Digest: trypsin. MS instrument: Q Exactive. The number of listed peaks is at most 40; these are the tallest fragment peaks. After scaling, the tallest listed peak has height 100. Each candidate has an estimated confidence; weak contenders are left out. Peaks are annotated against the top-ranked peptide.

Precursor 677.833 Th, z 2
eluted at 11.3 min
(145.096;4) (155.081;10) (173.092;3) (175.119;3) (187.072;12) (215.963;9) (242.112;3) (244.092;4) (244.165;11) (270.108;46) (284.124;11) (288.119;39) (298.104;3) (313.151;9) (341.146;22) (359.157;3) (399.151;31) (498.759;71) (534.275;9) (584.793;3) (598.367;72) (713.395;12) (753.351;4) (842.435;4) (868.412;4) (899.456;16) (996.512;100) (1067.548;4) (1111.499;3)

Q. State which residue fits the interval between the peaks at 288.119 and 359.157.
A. gap=71.038; residue=alanine (A); residue mass=71.037

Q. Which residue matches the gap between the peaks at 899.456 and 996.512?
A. Taking the difference yields 97.056, in agreement with proline (P), residue mass 97.053.

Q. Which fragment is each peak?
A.
| m/z | ion |
|---|---|
| 244.17 | y2 +PK |
| 598.37 | y5 +PTR |
| 713.40 | y6 +D |
| 842.44 | y7 +E |
| 899.46 | y8 +G |
| 996.51 | y9 +P |
| 498.76 | y9^2 |
| 1067.55 | y10 +A |
| 534.28 | y10^2 |
| 187.07 | b2 +AD |
| 288.12 | b3 +T |
| 359.16 | b4 +A |
| 1111.50 | b11 |
| 270.11 | b3-H2O |
| 341.15 | b4-H2O |
| 145.10 | internal TA-CO |
| 155.08 | internal PG |
| 173.09 | internal TA |
| 284.12 | internal PGE |
| 399.15 | internal PGED |

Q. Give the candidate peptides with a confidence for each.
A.
#1 ADTAPGEDPTRPK, 99%

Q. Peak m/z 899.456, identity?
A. The signal at m/z 899.456 is annotated y8: the last 8 residues (GEDPTRPK), charge 1+.

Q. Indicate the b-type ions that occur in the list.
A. b2, b3, b4 and b11.

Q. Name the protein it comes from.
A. Phosphoribosylamine--glycine ligase (purD, Q0RBA0), residues 421 to 433.